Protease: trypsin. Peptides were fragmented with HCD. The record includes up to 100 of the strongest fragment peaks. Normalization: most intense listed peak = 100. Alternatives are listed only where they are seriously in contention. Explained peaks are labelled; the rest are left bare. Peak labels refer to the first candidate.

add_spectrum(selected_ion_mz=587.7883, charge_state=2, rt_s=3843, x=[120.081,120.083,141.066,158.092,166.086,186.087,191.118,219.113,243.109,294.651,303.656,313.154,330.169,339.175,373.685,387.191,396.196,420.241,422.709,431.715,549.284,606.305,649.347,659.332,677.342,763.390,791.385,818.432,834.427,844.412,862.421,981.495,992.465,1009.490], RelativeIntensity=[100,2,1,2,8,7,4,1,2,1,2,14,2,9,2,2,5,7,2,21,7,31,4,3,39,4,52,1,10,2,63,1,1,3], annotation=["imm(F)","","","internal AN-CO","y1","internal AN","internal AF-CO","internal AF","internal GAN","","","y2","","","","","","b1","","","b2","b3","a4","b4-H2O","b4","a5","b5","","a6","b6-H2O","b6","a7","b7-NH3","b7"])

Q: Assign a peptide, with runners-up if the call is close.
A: [TMTpro]-DEGANAFF - very strong, 99%

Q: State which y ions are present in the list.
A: y1 and y2.

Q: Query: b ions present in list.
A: b1, b2, b3, b4, b5, b6 and b7.

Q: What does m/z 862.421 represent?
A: The ion at m/z 862.421 is b6, corresponding to the first 6 residues (DEGANA), charge 1+.